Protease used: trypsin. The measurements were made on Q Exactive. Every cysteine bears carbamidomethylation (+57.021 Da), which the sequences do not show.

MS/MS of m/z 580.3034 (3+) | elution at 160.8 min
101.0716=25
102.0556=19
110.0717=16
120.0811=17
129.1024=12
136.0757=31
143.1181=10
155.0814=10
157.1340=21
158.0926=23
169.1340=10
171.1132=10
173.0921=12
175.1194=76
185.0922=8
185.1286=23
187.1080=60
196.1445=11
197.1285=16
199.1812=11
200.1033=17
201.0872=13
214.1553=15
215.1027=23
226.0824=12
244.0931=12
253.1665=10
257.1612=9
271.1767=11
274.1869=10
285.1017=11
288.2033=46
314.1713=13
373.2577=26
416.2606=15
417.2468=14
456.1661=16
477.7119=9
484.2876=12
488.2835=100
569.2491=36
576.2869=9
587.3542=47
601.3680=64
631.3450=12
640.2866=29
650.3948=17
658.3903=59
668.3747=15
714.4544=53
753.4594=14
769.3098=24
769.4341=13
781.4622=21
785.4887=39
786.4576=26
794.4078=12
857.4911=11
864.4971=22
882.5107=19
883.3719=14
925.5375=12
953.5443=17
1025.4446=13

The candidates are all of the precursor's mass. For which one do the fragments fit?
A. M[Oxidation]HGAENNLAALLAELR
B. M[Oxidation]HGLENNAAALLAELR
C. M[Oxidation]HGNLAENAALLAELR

M[Oxidation]HGNLAENAALLAELR (C).

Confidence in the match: confident, 99%
Labelled peaks:
- 488.2835: y4
- 175.1194: y1
- 601.3680: y5
- 714.4544: y6
- 288.2033: y2
- 785.4887: y7
- 569.2491: b5
- 640.2866: b6
- 185.1286: int. LA
- 158.0926: y1-NH3
- 157.1340: int. LA-CO
- 102.0556: imm(E)
- 953.5443: y9-NH3
- 456.1661: b4
- 110.0717: imm(H)
- 417.2468: y3
- 883.3719: b8
- 314.1713: int. LAE
- 1025.4446: b10
- 201.0872: int. AE
- 244.0931: int. EN
- 226.0824: int. EN-H2O
- 173.0921: int. AE-CO
- 285.1017: b2
- 271.1767: y2-NH3
- 576.2869: b6-CH4SO
- 477.7119: b9++
Likely co-fragmented peptide: DVIRPSLTAQAVDVVR (3+), giving b2 215.1027, y2 274.1869, y3 373.2577, b4 484.2876, y5 587.3542, y6 658.3903, b6 668.3747, b7 781.4622, b8 882.5107